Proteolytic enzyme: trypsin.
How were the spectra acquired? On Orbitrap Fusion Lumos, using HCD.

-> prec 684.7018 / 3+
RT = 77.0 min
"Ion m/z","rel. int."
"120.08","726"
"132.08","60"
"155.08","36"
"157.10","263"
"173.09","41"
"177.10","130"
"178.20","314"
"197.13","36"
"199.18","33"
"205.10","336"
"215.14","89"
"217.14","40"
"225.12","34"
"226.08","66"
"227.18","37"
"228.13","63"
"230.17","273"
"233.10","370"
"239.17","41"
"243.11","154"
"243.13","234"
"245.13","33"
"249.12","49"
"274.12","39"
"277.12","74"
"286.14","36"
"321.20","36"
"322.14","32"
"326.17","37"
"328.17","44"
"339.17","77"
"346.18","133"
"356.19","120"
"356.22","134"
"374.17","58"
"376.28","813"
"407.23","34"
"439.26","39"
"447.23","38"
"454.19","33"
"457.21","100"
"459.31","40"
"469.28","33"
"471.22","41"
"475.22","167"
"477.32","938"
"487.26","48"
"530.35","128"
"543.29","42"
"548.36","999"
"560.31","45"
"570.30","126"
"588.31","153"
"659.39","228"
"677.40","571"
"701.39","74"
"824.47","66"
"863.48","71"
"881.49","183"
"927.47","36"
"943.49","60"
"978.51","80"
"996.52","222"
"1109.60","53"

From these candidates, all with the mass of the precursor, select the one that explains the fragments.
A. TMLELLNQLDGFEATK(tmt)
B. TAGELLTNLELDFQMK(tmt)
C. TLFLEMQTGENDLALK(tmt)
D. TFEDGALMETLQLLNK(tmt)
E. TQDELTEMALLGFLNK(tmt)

The peptide is TMLELLNQLDGFEATK(tmt) (A).

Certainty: confident, 99%
Assigned peaks:
y(3): 548.36
y(2): 477.32
y(1): 376.28
imm(F): 120.08
y(4): 677.40
b(2): 233.10
a(2): 205.10
tag ion: 230.17
internal LE: 243.13
y(4)-18: 659.39
y(7): 996.52
y(6): 881.49
b(4): 475.22
internal NQ: 243.11
b(5): 588.31
internal LEL: 356.22
b(3): 346.18
y(3)-18: 530.35
b(5)-18: 570.30
internal LNQ: 356.19
b(4)-18: 457.21
internal LE-28: 215.14
y(7)-18: 978.51
internal FE: 277.12
b(6): 701.39
y(6)-18: 863.48
y(5): 824.47
internal LN: 228.13
b(8): 943.49
internal MLE: 374.17
y(8): 1109.60
internal FE-28: 249.12
internal MLEL: 487.26
a(5): 560.31
b(3)-18: 328.17
y(2)^2: 239.17
internal AT: 173.09
internal NQLD: 471.22
y(2)-18: 459.31
internal ML-28: 217.14
a(4): 447.23
internal LL: 227.18
internal AT-18: 155.08
internal LDG: 286.14
internal LE-18: 225.12
internal LLNQ: 469.28
internal LL-28: 199.18
internal ML: 245.13